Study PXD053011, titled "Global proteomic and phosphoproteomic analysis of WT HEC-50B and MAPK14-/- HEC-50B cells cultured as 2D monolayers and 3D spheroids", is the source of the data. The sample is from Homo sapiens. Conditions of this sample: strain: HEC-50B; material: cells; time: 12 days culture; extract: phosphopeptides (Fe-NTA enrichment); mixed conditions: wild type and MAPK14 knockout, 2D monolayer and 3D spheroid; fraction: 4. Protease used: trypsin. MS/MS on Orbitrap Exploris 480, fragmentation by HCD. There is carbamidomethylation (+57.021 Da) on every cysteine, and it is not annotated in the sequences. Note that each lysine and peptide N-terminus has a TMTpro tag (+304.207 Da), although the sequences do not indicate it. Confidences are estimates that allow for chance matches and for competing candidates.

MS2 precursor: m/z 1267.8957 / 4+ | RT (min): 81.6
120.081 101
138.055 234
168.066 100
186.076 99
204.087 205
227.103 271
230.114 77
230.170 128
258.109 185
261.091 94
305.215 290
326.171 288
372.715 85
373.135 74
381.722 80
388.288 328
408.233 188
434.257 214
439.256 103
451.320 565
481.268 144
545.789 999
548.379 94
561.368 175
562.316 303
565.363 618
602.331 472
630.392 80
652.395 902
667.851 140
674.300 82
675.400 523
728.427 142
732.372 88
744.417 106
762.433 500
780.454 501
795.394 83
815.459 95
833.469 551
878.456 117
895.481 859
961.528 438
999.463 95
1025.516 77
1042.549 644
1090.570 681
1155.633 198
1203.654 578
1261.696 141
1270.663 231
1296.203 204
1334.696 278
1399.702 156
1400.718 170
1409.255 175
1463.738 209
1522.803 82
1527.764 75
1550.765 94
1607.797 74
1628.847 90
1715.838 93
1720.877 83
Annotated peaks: y1 +K 451.320, y2 +N 565.363, y3 +S 652.395, y4 +Q 780.454, y5 +D 895.481, y6 +F 1042.549, y7 +L 1155.633, y8 +D 1270.663, y9 +E 1399.702, y10 +Q 1527.764, y12 +ST 1715.838, b1 +E 434.257, b2 +Q 562.316, b3 +L 675.400, b4 +S 762.433, b5 +A 833.469, b6 +Q 961.528, b7 +E 1090.570, b8 +L 1203.654, b9 +M 1334.696, b10 +E 1463.738, b11 +S 1550.765, b12 +G 1607.797, b13 +L 1720.877, b17++ 1261.696, y4-H2O++ 381.722, y5-NH3 878.456, y6-NH3 1025.516, b4-H2O 744.417, b5-H2O 815.459, b18-H3PO4++ 1296.203, b20-H3PO4++ 1409.255, int PE 227.103, int TQ 230.114, int QE 258.109, int ME 261.091, int PEV 326.171, int QED 373.135, int PEVL 439.256, int QK 561.368, imm. F 120.081, whole tag 305.215, y9 iso1 1400.718
Peptide candidates: {"EQLSAQELMESGLQIQKS[+79.9663]PEPEVLSTQEDLFDQSNK": "98%"}
Modified residues: phosphorylation on S18; Chemical formula: C197[13C]21H355N48[15N]6O78PS; Calculated monoisotopic mass: 5067.5457 Da; Error: +1.6 ppm; Cleavages seen: 25 of 35; Protein match: TP53-binding protein 1 (TP53BP1, Q12888); Location: 277-312; Protein's organism: Homo sapiens; Measured neutral mass: 5067.554 Da; Order not shown by the fragments: Q14-K17, S18-L24, S25-T26